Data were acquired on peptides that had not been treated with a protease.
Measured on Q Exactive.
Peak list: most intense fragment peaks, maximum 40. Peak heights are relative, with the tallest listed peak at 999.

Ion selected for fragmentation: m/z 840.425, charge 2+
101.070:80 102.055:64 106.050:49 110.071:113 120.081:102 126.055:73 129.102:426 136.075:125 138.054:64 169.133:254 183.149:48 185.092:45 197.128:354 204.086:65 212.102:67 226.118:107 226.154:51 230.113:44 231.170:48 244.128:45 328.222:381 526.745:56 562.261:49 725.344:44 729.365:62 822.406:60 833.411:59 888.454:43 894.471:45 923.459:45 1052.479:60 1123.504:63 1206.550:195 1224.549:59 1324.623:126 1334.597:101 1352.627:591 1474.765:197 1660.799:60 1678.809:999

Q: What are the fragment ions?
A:
y2: 231.170
y3: 328.222
b2: 212.102
b9: 1052.479
b9^2: 526.745
b10: 1123.504
b10^2: 562.261
b11: 1224.549
b12: 1352.627
b13^2: 725.344
b11-18: 1206.550
b12-18: 1334.597
a12: 1324.623
imm Q: 101.070
imm E: 102.055

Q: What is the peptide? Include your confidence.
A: NPPRPEMTEATQPVL
Match probability: 99%
Lower-ranked matches: n/a